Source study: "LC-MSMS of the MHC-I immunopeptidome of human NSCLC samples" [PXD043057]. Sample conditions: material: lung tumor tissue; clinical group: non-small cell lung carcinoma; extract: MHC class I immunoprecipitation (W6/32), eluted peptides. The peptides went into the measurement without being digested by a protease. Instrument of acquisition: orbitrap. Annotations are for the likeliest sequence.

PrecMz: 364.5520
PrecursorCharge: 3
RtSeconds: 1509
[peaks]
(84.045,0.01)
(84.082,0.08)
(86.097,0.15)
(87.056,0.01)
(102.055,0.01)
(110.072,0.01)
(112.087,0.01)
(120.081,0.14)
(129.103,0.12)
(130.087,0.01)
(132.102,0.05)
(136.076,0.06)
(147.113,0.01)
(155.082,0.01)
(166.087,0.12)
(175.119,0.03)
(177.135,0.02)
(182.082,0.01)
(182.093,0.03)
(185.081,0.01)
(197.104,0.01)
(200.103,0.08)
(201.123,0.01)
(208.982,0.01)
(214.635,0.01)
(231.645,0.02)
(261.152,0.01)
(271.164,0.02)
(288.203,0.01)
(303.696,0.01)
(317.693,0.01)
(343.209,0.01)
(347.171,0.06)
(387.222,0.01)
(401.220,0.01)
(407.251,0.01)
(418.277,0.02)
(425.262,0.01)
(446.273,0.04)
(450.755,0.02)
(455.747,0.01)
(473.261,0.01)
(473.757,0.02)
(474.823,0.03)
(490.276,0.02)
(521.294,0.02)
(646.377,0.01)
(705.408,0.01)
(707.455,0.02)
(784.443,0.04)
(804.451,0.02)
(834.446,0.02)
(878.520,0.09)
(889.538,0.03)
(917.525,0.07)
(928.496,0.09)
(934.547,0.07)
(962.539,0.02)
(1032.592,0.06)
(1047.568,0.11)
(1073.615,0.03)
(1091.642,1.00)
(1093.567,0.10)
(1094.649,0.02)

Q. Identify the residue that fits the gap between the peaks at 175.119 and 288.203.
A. Taking the difference yields 113.084, in agreement with leucine or isoleucine (L/I), residue mass 113.084.

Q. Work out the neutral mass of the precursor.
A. The neutral mass is 1090.634 Da, from (m/z − 1.00728) × 3.

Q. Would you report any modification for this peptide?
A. The answer is no.

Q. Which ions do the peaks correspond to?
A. 86.097 imm(L/I), 112.087 imm(R-NH3), 136.076 imm(Y), 175.119 y(1), 197.104 b(2)-NH3, 214.635 y(4)-H2O(2+), 288.203 y(2), 446.273 y(4), 450.755 b(8)-NH3(2+), 490.276 b(4), 646.377 b(5), 804.451 b(7), 878.520 y(7), 889.538 a(8), 917.525 b(8), 1091.642 precursor

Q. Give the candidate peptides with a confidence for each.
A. GRYIRSALR
Match confidence: near certain

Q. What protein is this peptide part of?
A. Catenin delta-1 (CTNND1, O60716), residues 699 to 707.

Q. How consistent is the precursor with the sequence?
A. Theory gives m/z 364.5526; the error is then -1.6 ppm.

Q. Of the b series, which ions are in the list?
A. b4, b5, b7 and b8.

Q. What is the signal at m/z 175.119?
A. m/z 175.119 = y(1); the last residue (R), charge 1+.